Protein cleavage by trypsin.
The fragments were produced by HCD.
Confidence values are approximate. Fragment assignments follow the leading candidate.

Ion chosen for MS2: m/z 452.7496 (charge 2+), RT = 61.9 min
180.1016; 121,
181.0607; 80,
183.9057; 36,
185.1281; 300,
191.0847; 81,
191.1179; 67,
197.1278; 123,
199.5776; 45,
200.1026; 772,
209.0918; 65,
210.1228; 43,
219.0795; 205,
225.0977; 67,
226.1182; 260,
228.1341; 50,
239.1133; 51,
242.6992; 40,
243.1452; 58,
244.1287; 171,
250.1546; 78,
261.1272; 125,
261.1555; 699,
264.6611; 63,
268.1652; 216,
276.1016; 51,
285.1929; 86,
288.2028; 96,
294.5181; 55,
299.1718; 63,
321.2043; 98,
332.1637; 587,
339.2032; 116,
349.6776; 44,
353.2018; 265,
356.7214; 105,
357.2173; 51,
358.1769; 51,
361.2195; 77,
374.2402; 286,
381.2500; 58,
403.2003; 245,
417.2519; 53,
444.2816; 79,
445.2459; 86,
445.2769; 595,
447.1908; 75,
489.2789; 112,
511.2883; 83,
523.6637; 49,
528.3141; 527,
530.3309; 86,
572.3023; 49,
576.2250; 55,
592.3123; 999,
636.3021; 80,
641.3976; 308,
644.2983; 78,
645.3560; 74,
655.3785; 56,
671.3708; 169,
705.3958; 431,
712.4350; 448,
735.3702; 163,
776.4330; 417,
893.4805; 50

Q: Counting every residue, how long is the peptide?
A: 9 residues.

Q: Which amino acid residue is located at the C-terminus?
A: That is lysine (K).

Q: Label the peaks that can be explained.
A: 261.1555: y2 | 374.2402: y3 | 445.2769: y4 | 592.3123: y5 | 705.3958: y6 | 353.2018: y6 2+ | 776.4330: y7 | 200.1026: b3 | 243.1452: y2-H2O | 244.1287: y2-NH3 | 357.2173: y3-NH3 | 528.3141: y5-CH4SO | 641.3976: y6-CH4SO | 321.2043: y6-CH4SO 2+ | 712.4350: y7-CH4SO | 185.1281: int. AL | 191.0847: int. M(ox)A-CO | 219.0795: int. M(ox)A | 228.1341: int. LN | 261.1272: int. LM(ox) | 299.1718: int. ALN | 332.1637: int. ALM(ox) | 403.2003: int. AALM(ox) | 445.2459: int. LM(ox)AL

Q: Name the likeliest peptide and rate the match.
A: GAALM(ox)ALNK (99%)

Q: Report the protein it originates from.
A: Phosphofructokinase (pfk-1, Q8KC23), residues 22 to 30.

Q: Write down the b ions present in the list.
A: b3.

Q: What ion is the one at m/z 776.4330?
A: The peak at m/z 776.4330 is assigned to y7, which represents the last 7 residues (ALMALNK), charge 1+.